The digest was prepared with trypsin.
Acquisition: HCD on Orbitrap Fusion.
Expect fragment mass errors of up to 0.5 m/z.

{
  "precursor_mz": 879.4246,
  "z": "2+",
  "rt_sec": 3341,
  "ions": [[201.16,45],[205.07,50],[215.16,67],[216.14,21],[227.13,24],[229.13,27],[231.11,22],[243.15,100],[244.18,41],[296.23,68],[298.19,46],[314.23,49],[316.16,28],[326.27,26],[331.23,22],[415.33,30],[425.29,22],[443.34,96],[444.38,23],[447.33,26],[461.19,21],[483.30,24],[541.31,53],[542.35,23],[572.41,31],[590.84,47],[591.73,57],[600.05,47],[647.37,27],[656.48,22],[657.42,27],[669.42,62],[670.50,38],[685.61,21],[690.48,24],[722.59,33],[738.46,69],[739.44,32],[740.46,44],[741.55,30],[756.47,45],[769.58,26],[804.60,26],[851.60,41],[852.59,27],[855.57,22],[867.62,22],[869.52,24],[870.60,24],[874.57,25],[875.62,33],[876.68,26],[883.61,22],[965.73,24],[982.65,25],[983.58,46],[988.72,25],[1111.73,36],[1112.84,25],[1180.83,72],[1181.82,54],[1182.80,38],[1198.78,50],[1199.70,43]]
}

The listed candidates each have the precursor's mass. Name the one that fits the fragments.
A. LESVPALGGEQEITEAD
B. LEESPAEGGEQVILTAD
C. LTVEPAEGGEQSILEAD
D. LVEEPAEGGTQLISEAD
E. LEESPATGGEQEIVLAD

Option C.

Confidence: confident
Assigned peaks:
ion	m/z
y2	205.07
b2	215.16
b3-H2O	296.23
b3	314.23
y3-H2O	316.16
a4	415.33
b4-H2O	425.29
b4	443.34
b4+i	444.38
y4	447.33
y6	647.37
b7	740.46
b10	983.58
b11	1111.73
b11+i	1112.84